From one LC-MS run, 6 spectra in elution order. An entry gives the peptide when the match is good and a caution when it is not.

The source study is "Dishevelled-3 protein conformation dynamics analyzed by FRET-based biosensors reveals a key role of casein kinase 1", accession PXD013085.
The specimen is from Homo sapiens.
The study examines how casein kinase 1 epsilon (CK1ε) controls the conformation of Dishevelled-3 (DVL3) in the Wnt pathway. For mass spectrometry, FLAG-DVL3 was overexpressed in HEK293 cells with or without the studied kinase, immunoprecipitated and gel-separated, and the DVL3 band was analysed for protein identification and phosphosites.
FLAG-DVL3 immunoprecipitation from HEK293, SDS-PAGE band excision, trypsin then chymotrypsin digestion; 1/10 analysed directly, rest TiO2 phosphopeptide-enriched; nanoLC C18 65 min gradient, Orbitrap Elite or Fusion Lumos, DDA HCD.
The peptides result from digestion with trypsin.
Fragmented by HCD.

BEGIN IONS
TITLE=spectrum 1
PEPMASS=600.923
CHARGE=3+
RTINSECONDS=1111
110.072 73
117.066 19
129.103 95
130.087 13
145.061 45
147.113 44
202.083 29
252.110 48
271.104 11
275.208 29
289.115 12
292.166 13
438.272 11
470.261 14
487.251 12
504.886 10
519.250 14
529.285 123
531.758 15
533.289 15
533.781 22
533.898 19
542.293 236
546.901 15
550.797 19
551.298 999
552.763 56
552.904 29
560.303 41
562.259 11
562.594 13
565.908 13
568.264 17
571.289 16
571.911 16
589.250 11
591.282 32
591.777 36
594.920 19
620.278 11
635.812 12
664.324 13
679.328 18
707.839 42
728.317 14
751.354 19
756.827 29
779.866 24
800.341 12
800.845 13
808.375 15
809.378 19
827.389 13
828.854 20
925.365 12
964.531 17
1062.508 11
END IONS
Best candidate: SGGSGSESDHTTRSS[Phospho]LR
Confidence: speculative, 35%
Could also be: SGGSGSESDHTTRS[Phospho]SLR, speculative, 30%; SGGSGSESDHTT[Phospho]RSSLR, speculative, 20%; SGGSGSESDHT[Phospho]TRSSLR, speculative, 15%
The peaks do not settle the modification site.
Precursor neutral mass: 1799.747 Da
Assigned peaks, assuming the first: 110.072 = H immonium; 117.066 = a2; 145.061 = b2; 202.083 = b3; 271.104 = b4-H2O; 289.115 = b4; 470.261 = y8-H3PO4^2+; 519.250 = y8^2+; 533.898 = y14^3+; 552.904 = y15^3+; 568.264 = precursor-H3PO4^3+; 571.289 = y10-H3PO4^2+; 571.911 = y16^3+; 594.920 = precursor-H2O^3+; 620.278 = y10^2+; 635.812 = y11-H3PO4^2+; 679.328 = y12-H3PO4^2+; 707.839 = y13-H3PO4^2+; 728.317 = y12^2+; 751.354 = y14-H3PO4^2+; 756.827 = y13^2+; 779.866 = y15-H3PO4^2+; 800.341 = y14^2+; 800.845 = y14^2+ M+1; 808.375 = y16-H3PO4^2+; 828.854 = y15^2+

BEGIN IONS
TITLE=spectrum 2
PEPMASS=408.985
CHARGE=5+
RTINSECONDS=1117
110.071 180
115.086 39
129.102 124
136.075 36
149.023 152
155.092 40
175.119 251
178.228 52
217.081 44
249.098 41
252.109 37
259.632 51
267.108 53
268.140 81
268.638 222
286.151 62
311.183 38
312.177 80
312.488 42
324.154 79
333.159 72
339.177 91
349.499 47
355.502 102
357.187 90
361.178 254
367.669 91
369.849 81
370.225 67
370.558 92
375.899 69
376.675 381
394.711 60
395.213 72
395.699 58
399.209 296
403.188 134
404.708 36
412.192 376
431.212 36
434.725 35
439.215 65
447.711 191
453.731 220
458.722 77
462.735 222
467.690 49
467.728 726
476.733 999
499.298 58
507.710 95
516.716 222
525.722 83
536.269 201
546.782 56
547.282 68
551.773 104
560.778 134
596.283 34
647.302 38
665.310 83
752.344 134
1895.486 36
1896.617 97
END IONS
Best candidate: ERAPS[Phospho]ERSGPAASEHSHR
Confidence: fair, 80%
Could also be: ERAPSERS[Phospho]GPAASEHSHR, speculative, 20%
The peaks do not settle the modification site.
Precursor neutral mass: 2039.889 Da
Assigned peaks, assuming the first: 110.071 = H immonium; 175.119 = y1; 217.081 = internal-SE; 249.098 = internal-EH-H2O; 259.632 = y4-H2O^2+; 267.108 = internal-EH; 268.140 = b2-H2O; 268.638 = y4^2+; 286.151 = b2; 312.177 = y2; 324.154 = y5-H2O^2+; 333.159 = y5^2+; 339.177 = b3-H2O; 357.187 = b3; 367.669 = y6-H2O^2+; 376.675 = y6^2+; 399.209 = y3; 403.188 = y7-H2O^2+; 404.708 = b7-H3PO4^2+; 412.192 = y7^2+; 431.212 = y12^3+; 447.711 = y8^2+; 476.733 = b9-H3PO4^2+; 516.716 = b9-H2O^2+; 525.722 = b9^2+; 536.269 = y4; 560.778 = b11-H3PO4^2+; 647.302 = y5-H2O; 665.310 = y5; 752.344 = y6

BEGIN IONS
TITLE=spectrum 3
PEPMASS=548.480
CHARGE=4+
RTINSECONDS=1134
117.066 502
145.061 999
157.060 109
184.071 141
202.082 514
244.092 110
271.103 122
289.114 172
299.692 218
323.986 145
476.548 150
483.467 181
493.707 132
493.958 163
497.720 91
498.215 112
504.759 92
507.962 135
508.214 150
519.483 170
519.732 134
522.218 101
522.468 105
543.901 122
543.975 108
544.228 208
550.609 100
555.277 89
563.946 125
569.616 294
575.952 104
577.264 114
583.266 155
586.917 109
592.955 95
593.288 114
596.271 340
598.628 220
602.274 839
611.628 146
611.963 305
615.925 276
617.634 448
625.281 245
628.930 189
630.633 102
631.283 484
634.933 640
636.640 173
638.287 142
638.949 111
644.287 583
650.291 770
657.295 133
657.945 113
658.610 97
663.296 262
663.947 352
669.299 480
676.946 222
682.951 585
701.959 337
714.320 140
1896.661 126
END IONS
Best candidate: SGGSGSESDHT[Phospho]TRSS[Phospho]LRGPR
Confidence: speculative, 20%
Could also be: SGGSGS[Phospho]ESDHTTRSS[Phospho]LRGPR, speculative, 15%; SGGSGSES[Phospho]DHTTRSS[Phospho]LRGPR, speculative, 15%; SGGSGSESDHT[Phospho]TRS[Phospho]SLRGPR, speculative, 10%; something else, tentative, 40%
The peaks do not settle the modification site.
Precursor neutral mass: 2189.891 Da
Assigned peaks, assuming the first: 117.066 = a2; 145.061 = b2; 184.071 = b3-H2O; 202.082 = b3; 271.103 = b4-H2O; 289.114 = b4; 299.692 = y5^2+; 476.548 = y11^3+; 504.759 = y8^2+; 543.901 = y13^3+; 543.975 = precursor-H2O^4+; 544.228 = precursor-NH3^4+; 555.277 = y9^2+; 586.917 = y14^3+; 615.925 = y15^3+; 634.933 = y16^3+; 663.947 = y17^3+; 682.951 = y18^3+; 701.959 = y19^3+; 714.320 = y11^2+

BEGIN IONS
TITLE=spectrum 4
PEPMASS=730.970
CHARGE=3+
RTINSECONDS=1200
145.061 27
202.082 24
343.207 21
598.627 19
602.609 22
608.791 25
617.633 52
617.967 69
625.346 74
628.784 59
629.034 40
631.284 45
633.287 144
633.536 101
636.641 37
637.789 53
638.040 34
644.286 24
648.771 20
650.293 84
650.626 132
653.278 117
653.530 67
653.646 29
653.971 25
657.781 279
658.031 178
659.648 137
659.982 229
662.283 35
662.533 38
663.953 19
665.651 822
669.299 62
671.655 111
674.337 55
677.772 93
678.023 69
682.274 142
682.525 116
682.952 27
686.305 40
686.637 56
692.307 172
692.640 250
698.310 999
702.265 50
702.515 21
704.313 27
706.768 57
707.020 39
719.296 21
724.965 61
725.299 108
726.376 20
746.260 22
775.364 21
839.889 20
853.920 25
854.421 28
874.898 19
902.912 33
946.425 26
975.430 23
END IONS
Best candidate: SGGSGS[Phospho]ESDHTTRS[Phospho]SLRGPR
Confidence: speculative, 25%
Could also be: SGGSGS[Phospho]ESDHT[Phospho]TRSSLRGPR, speculative, 15%; SGGSGS[Phospho]ESDHTT[Phospho]RSSLRGPR, speculative, 15%; SGGSGS[Phospho]ESDHTTRSS[Phospho]LRGPR, speculative, 15%; something else, speculative, 30%
The peaks do not settle the modification site.
Precursor neutral mass: 2189.888 Da
Assigned peaks, assuming the first: 145.061 = b2; 202.082 = b3; 343.207 = y6^2+; 625.346 = y11-H3PO4^2+; 674.337 = y11^2+; 682.952 = y18^3+; 698.310 = precursor-H3PO4^3+; 724.965 = precursor-H2O^3+; 725.299 = precursor-NH3^3+; 726.376 = y13-H3PO4^2+; 746.260 = b9-H3PO4; 775.364 = y13^2+; 839.889 = y14^2+; 902.912 = y16-H3PO4^2+; 946.425 = y17-H3PO4^2+

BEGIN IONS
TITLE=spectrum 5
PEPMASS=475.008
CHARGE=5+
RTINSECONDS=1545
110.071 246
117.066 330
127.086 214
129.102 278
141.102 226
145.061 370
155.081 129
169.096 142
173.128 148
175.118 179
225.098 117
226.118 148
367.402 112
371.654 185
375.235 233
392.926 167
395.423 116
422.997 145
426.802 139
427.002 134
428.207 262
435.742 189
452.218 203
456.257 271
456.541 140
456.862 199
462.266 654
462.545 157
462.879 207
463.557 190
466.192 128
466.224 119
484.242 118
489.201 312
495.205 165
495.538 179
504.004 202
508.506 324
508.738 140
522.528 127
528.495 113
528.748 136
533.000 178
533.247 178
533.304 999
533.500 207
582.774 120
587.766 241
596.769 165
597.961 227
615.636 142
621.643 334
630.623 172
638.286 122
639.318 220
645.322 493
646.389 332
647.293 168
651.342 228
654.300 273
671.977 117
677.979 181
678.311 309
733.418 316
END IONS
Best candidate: SGPAAS[Phospho]EHS[Phospho]HRSHHSLASSLR
Confidence: speculative, 35%
Could also be: SGPAAS[Phospho]EHSHRS[Phospho]HHSLASSLR, speculative, 25%; SGPAASEHS[Phospho]HRS[Phospho]HHSLASSLR, speculative, 25%; something else, speculative, 15%
The peaks do not settle the modification site.
Precursor neutral mass: 2370.004 Da
Assigned peaks, assuming the first: 110.071 = H immonium; 117.066 = a2; 145.061 = b2; 175.118 = y1; 226.118 = internal-GPA; 375.235 = y3; 435.742 = y8^2+; 462.266 = y4; 533.304 = y5; 646.389 = y6; 733.418 = y7

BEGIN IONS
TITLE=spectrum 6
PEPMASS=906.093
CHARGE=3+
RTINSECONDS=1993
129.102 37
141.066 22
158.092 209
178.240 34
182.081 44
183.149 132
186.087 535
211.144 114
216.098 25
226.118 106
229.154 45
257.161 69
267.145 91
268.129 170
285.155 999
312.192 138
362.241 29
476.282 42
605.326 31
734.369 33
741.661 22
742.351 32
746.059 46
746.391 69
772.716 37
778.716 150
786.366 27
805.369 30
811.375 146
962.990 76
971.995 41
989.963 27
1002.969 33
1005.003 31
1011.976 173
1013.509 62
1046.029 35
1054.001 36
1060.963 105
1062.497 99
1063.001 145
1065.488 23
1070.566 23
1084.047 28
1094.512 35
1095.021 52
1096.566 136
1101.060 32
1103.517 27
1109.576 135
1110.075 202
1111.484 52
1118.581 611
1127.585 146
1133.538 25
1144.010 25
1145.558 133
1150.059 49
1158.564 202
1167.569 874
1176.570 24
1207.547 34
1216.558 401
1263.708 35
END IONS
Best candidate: NAVPITPTLNREQLS[Phospho]TS[Phospho]EENSKK
Confidence: speculative, 20%
Could also be: NAVPITPTLNREQLS[Phospho]T[Phospho]SEENSKK, speculative, 15%; NAVPITPTLNREQLST[Phospho]S[Phospho]EENSKK, speculative, 10%; NAVPITPT[Phospho]LNREQLS[Phospho]TSEENSKK, speculative, 10%; something else, tentative, 45%
The peaks do not settle the modification site.
Precursor neutral mass: 2715.257 Da
Assigned peaks, assuming the first: 129.102 = y1-H2O; 158.092 = a2; 183.149 = internal-PI-CO; 186.087 = b2; 211.144 = internal-PI; 257.161 = a3; 267.145 = b3-H2O; 268.129 = b3-NH3; 285.155 = b3; 312.192 = internal-PIT; 362.241 = y3; 476.282 = y4; 605.326 = y5; 734.369 = y6; 811.375 = y20^3+; 1011.976 = y17-H3PO4^2+; 1060.963 = y17^2+; 1062.497 = y18-H3PO4^2+; 1063.001 = y18-H3PO4^2+ M+1; 1111.484 = y18^2+; 1167.569 = y20-H3PO4^2+; 1207.547 = y20-H2O^2+; 1216.558 = y20^2+